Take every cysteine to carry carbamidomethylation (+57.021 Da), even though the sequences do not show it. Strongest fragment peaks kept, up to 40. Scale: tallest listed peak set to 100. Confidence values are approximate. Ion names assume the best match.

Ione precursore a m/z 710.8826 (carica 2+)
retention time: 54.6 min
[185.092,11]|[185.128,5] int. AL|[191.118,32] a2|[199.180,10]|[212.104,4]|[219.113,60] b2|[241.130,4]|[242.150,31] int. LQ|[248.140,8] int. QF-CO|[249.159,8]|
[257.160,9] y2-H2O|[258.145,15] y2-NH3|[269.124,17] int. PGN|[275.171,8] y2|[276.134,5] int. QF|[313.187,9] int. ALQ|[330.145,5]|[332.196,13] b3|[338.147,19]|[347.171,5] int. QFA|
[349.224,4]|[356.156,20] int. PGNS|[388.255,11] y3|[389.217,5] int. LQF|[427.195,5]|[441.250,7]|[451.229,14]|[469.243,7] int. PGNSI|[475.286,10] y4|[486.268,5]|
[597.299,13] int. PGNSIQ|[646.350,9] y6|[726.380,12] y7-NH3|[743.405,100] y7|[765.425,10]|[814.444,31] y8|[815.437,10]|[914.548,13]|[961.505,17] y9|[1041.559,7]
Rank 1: FALQFAPGNSIQK [firm]
PTMs: none
Molecular formula: C66H101N17O18
From protein: Uncharacterized protein (LMXM_36_1470, E9ASR7)
Species: Leishmania mexicana
Residues whose order the peaks leave open: F1-A2, G8-N9, Q12-K13

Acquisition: This sample is of Leishmania mexicana MHOM/GT/2001/U1103 origin. Sample conditions: strain: MHOM/GT/2001/U1103 Cas9 T7; material: flagellar skeletons (axonemes) of promastigotes; genotype: parental (Cas9 T7); extract: detergent- and salt-insoluble flagellar skeleton fraction. Digestion of the proteins employed trypsin. Tandem mass spectra were obtained on Q Exactive by means of HCD fragmentation.